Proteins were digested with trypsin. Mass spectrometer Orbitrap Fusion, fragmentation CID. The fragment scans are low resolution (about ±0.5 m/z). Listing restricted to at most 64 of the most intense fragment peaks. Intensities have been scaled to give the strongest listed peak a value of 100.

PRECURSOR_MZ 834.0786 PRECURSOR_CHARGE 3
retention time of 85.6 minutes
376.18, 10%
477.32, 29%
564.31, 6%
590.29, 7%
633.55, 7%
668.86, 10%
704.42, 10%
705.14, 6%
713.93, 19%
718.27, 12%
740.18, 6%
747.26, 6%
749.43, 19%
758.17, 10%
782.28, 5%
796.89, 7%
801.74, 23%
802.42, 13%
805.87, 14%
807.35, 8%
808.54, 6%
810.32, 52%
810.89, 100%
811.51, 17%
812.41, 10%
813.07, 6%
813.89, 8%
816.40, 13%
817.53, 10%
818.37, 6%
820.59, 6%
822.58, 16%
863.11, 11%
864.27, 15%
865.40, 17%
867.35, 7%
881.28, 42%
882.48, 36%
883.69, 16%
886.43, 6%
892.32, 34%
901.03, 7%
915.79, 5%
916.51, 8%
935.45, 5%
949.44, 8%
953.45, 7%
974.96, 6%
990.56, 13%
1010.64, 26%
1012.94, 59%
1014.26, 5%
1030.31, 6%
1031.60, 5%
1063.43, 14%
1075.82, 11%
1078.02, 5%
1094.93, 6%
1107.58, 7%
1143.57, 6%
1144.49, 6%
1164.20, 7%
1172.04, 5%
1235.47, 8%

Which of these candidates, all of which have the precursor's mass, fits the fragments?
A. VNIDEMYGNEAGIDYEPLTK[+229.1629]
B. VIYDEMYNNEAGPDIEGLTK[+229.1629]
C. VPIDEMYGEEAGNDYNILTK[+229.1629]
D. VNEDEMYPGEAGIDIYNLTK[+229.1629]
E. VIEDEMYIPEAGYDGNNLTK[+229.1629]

Option: D; peptide: VNEDEMYPGEAGIDIYNLTK[+229.1629].

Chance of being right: 0.99
Assignments:
- 376.18: y1
- 477.32: y2
- 590.29: y3
- 704.42: y4
- 633.55: y9^2
- 668.86: y10^2
- 810.89: y13^2
- 892.32: y14^2
- 718.27: b6
- 881.28: b7
- 1235.47: b11
- 1012.94: b18^2
- 1063.43: b19^2
- 864.27: b7-NH3